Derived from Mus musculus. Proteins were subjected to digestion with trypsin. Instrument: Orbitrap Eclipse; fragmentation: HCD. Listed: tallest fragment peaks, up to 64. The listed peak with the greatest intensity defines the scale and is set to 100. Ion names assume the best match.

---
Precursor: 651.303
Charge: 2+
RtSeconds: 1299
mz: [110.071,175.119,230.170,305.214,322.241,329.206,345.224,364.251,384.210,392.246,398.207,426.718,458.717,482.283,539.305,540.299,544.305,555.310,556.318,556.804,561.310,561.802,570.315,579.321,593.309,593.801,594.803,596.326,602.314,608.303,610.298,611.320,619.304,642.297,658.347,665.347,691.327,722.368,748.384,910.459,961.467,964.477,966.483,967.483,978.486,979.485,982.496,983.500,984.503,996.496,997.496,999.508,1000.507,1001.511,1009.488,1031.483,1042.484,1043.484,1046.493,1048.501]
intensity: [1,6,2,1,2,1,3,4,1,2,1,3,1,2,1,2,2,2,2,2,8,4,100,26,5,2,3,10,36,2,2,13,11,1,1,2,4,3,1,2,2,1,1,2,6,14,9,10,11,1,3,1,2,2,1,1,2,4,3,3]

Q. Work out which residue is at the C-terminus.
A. It is arginine (R).

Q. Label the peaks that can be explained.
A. {"y1+ +R": 175.119, "y3+ +GL": 345.224, "y4+ +H": 482.283, "y5+ +G": 539.305, "y6+ +G": 596.326, "b1+ +[+304.2071]-S": 392.246, "y7-H3PO4+": 665.347, "b3-H3PO4+": 608.303, "b7-H3PO4++": 458.717, "a1+": 364.251, "p-H3PO4++": 602.314, "p-CH4SO++": 619.304, "p-H2O++": 642.297, "immonium H": 110.071, "whole tag": 305.214}

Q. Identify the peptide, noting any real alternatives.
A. [+304.2071]-SM[+15.9949]S[+79.9663]GGHGLR (0.95); alternatively [+304.2071]-S[+79.9663]M[+15.9949]SGGHGLR (0.05)
The peaks do not settle the modification site.